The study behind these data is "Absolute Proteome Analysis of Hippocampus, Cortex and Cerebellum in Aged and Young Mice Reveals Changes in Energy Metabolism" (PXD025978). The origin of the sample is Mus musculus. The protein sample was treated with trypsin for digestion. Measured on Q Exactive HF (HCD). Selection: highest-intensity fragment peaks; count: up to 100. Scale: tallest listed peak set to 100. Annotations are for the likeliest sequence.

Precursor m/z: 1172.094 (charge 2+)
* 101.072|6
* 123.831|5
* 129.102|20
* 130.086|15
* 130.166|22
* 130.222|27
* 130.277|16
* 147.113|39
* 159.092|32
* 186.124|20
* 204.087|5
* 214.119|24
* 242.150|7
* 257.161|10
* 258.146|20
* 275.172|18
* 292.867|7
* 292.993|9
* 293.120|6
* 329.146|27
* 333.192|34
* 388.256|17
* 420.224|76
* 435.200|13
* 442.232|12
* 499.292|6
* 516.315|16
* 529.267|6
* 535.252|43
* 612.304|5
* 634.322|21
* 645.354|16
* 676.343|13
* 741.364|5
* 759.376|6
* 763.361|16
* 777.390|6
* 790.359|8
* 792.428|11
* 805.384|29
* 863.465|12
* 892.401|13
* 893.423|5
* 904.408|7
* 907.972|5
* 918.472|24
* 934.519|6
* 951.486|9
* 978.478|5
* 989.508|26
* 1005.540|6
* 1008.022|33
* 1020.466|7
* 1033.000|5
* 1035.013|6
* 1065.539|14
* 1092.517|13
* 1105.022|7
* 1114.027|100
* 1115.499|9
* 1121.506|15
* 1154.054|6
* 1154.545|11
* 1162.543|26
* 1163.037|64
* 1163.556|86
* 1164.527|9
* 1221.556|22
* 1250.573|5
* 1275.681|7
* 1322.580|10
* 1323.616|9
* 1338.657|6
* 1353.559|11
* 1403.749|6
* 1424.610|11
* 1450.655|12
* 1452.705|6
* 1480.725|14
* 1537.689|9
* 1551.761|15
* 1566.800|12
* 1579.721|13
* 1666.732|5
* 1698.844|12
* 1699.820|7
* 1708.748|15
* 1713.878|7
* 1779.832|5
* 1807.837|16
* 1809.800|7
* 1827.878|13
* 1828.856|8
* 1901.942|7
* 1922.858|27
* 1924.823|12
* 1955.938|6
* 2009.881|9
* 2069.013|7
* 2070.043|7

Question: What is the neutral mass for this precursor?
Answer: Taking the proton mass 1.00728 off the m/z and then multiplying by 2 gives 2342.173 Da.

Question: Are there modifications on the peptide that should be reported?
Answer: Modifications to report: none.

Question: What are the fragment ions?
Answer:
101.072: Imm-Q
129.102: y1-H2O
130.086: y1-NH3
147.113: y1
186.124: a2
214.119: b2
257.161: y2-H2O
258.146: y2-NH3
275.172: y2
329.146: b3
388.256: y3
442.232: b4
499.292: y4-NH3
516.315: y4
529.267: b5
612.304: b6-H2O
645.354: y5
759.376: b7-H2O
777.390: b7
792.428: y6
863.465: y7
907.972: y15++
951.486: y16++
978.478: b17++
1005.540: y9
1008.022: y17++
1035.013: b18++
1065.539: y18++
1164.527: b10-H2O
1275.681: y11
1338.657: b11
1403.749: y12
1480.725: b13
1551.761: b14
1566.800: y13
1698.844: b15
1713.878: y14
1827.878: b16
1901.942: y16
1955.938: b17
2069.013: b18

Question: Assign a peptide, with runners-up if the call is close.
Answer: NVDLSTFYQNRAAAFEQLQK (0.99)
Another precursor seems to contribute: DYRQLELACETQEEVDSWK, 2+, precursor 1171.54. Ions: y2 333.192, y3 420.224, b3 435.200, y4 535.252, y5 634.322, b5 676.343, y6 763.361, b6 805.384, b7 918.472, b8 989.508, y8 1020.466, b9 1092.517, b10 1221.556, y12 1424.610, y13 1537.689, b13 1579.721, y14 1666.732, b14 1708.748, b16 1922.858, b17 2009.881